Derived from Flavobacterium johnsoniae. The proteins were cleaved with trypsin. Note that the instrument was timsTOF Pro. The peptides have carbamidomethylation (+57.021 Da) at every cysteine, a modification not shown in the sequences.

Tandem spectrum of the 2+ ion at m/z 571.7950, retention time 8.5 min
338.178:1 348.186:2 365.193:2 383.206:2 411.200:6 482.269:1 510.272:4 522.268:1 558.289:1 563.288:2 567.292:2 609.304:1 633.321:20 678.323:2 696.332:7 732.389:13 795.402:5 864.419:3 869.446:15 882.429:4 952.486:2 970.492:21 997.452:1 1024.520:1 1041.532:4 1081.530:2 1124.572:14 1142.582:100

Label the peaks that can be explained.
y3 348.186
y6 633.321
y7 732.389
y8 869.446
y9 970.492
y10 1041.532
b4 411.200
b5 510.272
b6 567.292
b7 696.332
b8 795.402
b9 882.429
y5-H2O 558.289
y9-H2O 952.486
y10-NH3 1024.520
b7-H2O 678.323
b9-H2O 864.419
a4 383.206
a5 482.269
p-NH3++ 563.288
p 1142.582

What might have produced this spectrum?
1) TATHVGEVSNK (0.99)

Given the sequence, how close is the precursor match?
m/z (calc) = 571.7937; error = +2.4 ppm.